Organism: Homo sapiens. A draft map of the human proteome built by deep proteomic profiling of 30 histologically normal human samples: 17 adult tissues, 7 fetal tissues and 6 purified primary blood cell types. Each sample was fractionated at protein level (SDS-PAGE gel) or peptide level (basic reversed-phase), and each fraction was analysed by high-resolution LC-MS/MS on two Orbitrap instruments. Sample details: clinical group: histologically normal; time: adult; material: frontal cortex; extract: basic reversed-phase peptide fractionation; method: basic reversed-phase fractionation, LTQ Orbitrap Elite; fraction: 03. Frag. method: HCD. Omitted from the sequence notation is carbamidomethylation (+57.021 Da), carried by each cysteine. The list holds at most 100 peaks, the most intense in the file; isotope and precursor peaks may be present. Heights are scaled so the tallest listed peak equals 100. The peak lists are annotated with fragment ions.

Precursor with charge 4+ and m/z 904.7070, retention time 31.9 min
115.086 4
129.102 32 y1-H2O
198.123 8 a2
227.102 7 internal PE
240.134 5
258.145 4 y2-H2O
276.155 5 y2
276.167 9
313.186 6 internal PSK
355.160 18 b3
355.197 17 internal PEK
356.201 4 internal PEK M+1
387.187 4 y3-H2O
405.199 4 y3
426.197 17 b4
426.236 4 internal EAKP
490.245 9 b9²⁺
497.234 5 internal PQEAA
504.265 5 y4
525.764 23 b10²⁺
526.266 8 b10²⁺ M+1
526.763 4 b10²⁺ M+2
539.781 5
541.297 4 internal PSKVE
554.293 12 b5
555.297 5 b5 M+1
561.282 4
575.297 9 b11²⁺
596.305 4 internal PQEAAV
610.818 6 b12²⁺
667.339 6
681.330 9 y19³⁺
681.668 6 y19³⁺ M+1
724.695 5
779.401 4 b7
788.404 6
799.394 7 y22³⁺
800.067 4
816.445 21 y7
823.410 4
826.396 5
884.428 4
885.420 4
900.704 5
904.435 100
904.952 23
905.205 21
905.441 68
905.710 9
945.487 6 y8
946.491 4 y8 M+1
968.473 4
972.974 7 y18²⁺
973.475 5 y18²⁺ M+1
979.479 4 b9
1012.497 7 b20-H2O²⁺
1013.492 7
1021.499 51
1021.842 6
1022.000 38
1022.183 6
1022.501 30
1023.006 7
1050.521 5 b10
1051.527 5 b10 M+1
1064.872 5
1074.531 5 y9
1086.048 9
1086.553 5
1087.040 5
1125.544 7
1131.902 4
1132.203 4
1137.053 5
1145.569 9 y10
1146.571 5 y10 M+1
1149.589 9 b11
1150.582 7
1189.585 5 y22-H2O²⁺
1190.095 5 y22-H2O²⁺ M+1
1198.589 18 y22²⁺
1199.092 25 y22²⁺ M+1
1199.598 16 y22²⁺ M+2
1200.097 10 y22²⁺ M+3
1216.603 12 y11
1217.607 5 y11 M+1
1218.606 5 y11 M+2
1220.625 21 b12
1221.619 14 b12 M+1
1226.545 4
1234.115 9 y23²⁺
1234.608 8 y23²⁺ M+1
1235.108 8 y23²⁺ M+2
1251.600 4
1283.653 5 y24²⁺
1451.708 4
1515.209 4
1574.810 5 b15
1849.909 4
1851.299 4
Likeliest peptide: PQEAKPQEAAVAPEKPPASDETKAAEEPSKVEEK, 98%
Calculated mass: 3614.7952 Da
Precursor mass error: +1.0 ppm
Explained intensity: 50%
Cleavages seen: 18 of 33
Taxon: Homo sapiens
Neutral mass: 3614.799 Da